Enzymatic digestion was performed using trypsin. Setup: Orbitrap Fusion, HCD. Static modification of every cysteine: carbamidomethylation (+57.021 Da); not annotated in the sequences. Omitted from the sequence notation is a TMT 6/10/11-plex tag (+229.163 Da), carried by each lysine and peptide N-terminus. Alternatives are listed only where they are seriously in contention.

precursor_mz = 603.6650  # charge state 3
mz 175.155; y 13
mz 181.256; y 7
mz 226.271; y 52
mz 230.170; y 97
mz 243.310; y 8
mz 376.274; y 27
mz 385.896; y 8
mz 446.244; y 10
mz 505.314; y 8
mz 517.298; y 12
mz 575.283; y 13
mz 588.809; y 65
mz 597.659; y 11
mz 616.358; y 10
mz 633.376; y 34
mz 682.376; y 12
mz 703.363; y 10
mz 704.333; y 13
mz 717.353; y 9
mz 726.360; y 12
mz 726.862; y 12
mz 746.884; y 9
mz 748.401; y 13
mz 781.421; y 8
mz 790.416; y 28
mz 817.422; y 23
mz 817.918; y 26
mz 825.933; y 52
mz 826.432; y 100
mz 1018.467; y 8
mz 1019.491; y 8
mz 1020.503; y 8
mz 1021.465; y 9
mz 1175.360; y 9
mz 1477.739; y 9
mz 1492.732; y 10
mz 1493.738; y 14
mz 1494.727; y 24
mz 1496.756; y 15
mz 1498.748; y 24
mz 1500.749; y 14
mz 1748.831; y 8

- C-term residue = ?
  K, that is, lysine.

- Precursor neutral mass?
  In daltons, 1807.973, from (m/z − 1.00728) × 3.

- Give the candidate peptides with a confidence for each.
  SEEEKDQEK
Estimated confidence: 0.99
Next best: none

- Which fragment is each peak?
  - 230.170: cleaved tag
- 376.274: y1+
- 446.244: b2+
- 505.314: y2+
- 575.283: b3+
- 588.809: b6++
- 597.659: prec-H2O+++
- 616.358: y3-NH3+
- 633.376: y3+
- 682.376: y7++
- 704.333: b4+
- 717.353: b8++
- 746.884: y8++
- 748.401: y4+